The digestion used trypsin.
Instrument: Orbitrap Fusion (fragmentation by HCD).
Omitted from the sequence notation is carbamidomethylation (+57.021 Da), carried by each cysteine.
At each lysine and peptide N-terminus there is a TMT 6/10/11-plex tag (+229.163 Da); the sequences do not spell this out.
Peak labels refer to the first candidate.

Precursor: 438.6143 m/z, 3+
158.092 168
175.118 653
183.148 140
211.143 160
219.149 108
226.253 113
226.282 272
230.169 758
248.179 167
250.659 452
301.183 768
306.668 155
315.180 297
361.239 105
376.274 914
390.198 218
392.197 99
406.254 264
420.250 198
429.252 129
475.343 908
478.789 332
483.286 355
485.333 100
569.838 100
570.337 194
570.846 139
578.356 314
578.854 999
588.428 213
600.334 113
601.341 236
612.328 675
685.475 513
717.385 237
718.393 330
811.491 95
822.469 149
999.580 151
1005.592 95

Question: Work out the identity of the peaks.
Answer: y1 at 376.27, y2 at 475.34, tag ion at 230.17, b3-NH3 at 612.33, y4 at 685.48, b2++ at 250.66, b2-NH3 at 483.29, b3++ at 315.18, y3 at 588.43, b5++ at 420.25, b3-NH3++ at 306.67, b5-NH3 at 822.47

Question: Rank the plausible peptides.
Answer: NREPLVK - 0.99

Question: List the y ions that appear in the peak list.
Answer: y1, y2, y3 and y4.

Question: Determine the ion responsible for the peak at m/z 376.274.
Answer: The ion at m/z 376.274 is y1, corresponding to the last residue (K), charge 1+.

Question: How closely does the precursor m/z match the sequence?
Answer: Expected m/z 438.6150; deviation -1.7 ppm.